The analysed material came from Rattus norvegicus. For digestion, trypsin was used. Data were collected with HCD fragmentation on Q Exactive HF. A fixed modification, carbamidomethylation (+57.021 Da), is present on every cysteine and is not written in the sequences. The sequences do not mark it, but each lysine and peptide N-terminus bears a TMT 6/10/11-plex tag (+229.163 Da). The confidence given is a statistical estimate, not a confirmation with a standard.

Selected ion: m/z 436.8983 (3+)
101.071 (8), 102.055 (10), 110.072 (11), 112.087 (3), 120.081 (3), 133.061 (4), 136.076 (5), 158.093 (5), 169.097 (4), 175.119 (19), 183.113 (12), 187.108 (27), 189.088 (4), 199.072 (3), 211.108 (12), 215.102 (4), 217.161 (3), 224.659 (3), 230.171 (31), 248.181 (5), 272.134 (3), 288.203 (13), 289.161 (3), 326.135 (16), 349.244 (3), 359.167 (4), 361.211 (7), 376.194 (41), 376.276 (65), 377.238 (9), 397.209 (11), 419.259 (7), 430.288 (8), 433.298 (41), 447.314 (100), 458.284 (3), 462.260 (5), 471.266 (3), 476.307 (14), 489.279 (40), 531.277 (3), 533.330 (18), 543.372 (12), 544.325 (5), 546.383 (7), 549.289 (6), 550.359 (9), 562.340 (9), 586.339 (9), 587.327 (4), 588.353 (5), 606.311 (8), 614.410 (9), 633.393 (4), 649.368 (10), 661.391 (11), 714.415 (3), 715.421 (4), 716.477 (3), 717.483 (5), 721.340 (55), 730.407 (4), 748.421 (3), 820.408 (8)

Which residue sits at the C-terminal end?
Arginine (R)

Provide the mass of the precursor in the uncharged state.
1307.673 Da, where the mass equals 3 times (m/z − 1.00728).

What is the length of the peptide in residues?
A total of 10 residues.

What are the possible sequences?
* MTSGDVLSNR - 99%

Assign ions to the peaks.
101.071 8 unassigned
102.055 10 unassigned
110.072 11 unassigned
112.087 3 immonium R-NH3
120.081 3 unassigned
133.061 4 unassigned
136.076 5 unassigned
158.093 5 y1-NH3
169.097 4 unassigned
175.119 19 y1
183.113 12 unassigned
187.108 27 unassigned
189.088 4 unassigned
199.072 3 unassigned
211.108 12 unassigned
215.102 4 unassigned
217.161 3 unassigned
224.659 3 unassigned
230.171 31 cleaved tag
248.181 5 unassigned
272.134 3 y2-NH3
288.203 13 unassigned
289.161 3 y2
326.135 16 unassigned
349.244 3 unassigned
359.167 4 y3-NH3
361.211 7 b1
376.194 41 y3
376.276 65 unassigned
377.238 9 unassigned
397.209 11 unassigned
419.259 7 unassigned
430.288 8 unassigned
433.298 41 unassigned
447.314 100 unassigned
458.284 3 unassigned
462.260 5 b2
471.266 3 y4-H2O
476.307 14 unassigned
489.279 40 y4
531.277 3 b3-H2O
533.330 18 unassigned
543.372 12 unassigned
544.325 5 unassigned
546.383 7 unassigned
549.289 6 b3
550.359 9 unassigned
562.340 9 unassigned
586.339 9 unassigned
587.327 4 unassigned
588.353 5 unassigned
606.311 8 b4
614.410 9 unassigned
633.393 4 unassigned
649.368 10 unassigned
661.391 11 unassigned
714.415 3 unassigned
715.421 4 unassigned
716.477 3 unassigned
717.483 5 unassigned
721.340 55 b5
730.407 4 unassigned
748.421 3 unassigned
820.408 8 b6

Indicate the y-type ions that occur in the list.
y1, y2, y3 and y4.

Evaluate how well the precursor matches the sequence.
The theoretical value, m/z 436.8975, yields a relative error of +1.9 ppm.

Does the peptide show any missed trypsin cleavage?
Missed cleavages: none.